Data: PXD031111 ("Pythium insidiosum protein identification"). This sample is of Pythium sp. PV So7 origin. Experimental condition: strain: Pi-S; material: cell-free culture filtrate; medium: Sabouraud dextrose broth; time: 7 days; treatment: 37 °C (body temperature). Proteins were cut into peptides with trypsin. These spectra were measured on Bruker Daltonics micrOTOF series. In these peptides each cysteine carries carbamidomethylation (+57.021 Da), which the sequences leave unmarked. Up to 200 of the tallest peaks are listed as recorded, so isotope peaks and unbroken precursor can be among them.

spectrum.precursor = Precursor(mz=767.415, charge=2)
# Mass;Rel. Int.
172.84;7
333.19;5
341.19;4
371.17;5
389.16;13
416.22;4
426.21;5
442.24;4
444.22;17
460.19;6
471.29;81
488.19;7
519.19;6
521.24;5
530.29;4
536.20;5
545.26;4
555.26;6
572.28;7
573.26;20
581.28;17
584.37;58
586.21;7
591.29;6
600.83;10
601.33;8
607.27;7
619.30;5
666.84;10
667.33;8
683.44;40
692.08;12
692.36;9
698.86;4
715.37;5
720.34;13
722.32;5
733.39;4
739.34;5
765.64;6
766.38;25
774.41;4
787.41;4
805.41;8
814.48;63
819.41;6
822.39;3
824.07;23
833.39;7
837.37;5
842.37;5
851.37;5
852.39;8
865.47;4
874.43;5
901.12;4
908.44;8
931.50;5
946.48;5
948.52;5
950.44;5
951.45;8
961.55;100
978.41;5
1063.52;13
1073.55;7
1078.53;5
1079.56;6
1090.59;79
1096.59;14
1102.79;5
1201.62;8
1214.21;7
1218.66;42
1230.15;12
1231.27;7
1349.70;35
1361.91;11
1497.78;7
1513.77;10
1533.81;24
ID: LAMQEFMVLPVGAK (confidence 0.99)
Modified residues: none
Theoretical neutral mass: 1532.8095 Da
Matched intensity: 62%
Interpreted peaks:
  426.21 b4-H2O
  444.22 b4
  471.29 y5
  555.26 b5-H2O
  573.26 b5
  584.37 y6
  600.83 y11-H2O++
  601.33 y11-H2O++ 13C
  666.84 y12-NH3++
  683.44 y7
  720.34 b6
  814.48 y8
  833.39 b7-H2O
  851.37 b7
  950.44 b8
  961.55 y9
  1063.52 b9
  1073.55 y10-NH3
  1090.59 y10
  1201.62 y11-NH3
  1218.66 y11
  1349.70 y12
  1533.81 p